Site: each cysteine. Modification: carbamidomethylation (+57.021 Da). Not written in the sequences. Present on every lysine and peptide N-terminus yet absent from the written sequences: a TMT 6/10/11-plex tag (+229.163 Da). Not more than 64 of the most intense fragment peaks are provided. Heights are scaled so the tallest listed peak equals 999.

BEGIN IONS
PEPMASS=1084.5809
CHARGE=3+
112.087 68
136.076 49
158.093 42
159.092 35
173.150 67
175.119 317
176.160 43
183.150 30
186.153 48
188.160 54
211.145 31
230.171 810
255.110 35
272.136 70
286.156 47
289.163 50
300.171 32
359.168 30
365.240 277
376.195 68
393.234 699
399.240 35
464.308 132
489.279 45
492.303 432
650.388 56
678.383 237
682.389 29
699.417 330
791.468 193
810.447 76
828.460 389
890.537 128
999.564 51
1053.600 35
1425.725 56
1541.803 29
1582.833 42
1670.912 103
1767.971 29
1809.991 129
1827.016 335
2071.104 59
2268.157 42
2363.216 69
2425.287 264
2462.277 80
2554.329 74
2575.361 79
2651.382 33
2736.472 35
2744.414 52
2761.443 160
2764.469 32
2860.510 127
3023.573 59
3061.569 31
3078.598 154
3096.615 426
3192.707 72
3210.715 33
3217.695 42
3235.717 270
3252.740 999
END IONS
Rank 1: YVWLVYEQDRPLKCDEPILSNR
Posterior probability: 0.99
Modifications: only the fixed ones; Formula: C142[13C]8H233N35[15N]2O41S; Monoisotopic mass: 3250.7214 Da; Precursor mass error: -0.2 ppm; Share of listed intensity explained: 60%; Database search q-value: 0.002; Protein: Phosphatidylethanolamine-binding protein 1 (PEBP1, P30086); Residues: 120-141; Taxon: Homo sapiens; Measured neutral mass: 3250.721 Da; Order not shown by the fragments: E7-D9, P11-D15, P17-I18
What each peak is:
* 112.087 = imm. R-17
* 136.076 = imm. Y
* 158.093 = y1-17
* 159.092 = imm. W
* 175.119 = y1
* 183.150 = internal PL-28
* 211.145 = internal PL
* 230.171 = intact tag
* 272.136 = y2-17
* 286.156 = internal VW
* 289.163 = y2
* 300.171 = internal WL
* 359.168 = y3-17
* 365.240 = a1
* 376.195 = y3
* 393.234 = b1
* 399.240 = internal VWL
* 464.308 = a2
* 489.279 = y4
* 492.303 = b2
* 650.388 = a3
* 678.383 = b3
* 682.389 = y6-17
* 699.417 = y6
* 791.468 = b4
* 810.447 = y7-18
* 828.460 = y7
* 890.537 = b5
* 1053.600 = b6
* 1425.725 = b9
* 1670.912 = y12
* 1809.991 = y13-17
* 1827.016 = y13

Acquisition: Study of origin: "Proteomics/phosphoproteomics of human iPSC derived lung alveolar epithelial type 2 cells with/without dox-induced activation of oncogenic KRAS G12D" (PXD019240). Taxon: Homo sapiens. The sample: strain: iPSC line with NKX2-1 GFP and SFTPC tdTomato reporters; material: iPSC-derived alveolar epithelial type 2 cells; genotype: doxycycline-inducible KRAS G12D in AAVS1; extract: whole proteome; tmt mix: doxycycline vs vehicle. For digestion, trypsin was used. The mass spectrometer used for acquisition was Q Exactive HF-X. Multiply charged fragments may be listed at their singly charged m/z, since the data were charge-deconvoluted.